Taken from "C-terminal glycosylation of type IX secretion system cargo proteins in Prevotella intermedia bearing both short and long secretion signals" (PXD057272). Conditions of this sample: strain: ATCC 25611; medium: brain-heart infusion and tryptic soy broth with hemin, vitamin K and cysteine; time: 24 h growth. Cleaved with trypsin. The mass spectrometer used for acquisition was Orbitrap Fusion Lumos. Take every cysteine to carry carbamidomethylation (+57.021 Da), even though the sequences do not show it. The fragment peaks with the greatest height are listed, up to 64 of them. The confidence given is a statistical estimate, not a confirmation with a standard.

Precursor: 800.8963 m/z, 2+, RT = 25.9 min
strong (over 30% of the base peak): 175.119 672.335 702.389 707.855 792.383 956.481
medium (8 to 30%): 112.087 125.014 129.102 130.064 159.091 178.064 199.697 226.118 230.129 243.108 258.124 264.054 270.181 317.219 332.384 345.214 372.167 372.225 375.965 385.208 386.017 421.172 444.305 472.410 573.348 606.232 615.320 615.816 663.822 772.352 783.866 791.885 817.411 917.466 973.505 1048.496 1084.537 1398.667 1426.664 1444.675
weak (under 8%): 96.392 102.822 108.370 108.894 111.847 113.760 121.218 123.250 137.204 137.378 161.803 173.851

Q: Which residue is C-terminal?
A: R (arginine).

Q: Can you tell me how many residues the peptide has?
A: 13 residues.

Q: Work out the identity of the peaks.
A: y1 at 175.119; y3 at 444.305; y4 at 573.348; y5 at 702.389; y6 at 817.411; y8 at 973.505; y10^2 at 615.320; y11^2 at 672.335; y12^2 at 707.855; b2 at 258.124; b3 at 372.167; b12 at 1426.664; y8-17 at 956.481; y9-17 at 1084.537; y11-17^2 at 663.822; a2 at 230.129; a12 at 1398.667; prec-18^2 at 791.885; prec-17^2 at 792.383; internal NQ at 243.108; immonium R-17 at 112.087; immonium W at 159.091; y10^2 13C at 615.816

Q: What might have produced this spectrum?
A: WANQQGVDEEIRR
Conf.: 0.99
Other candidates: -

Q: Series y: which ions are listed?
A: y1, y3, y4, y5, y6, y8, y10, y11 and y12.

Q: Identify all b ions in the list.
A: b2, b3 and b12.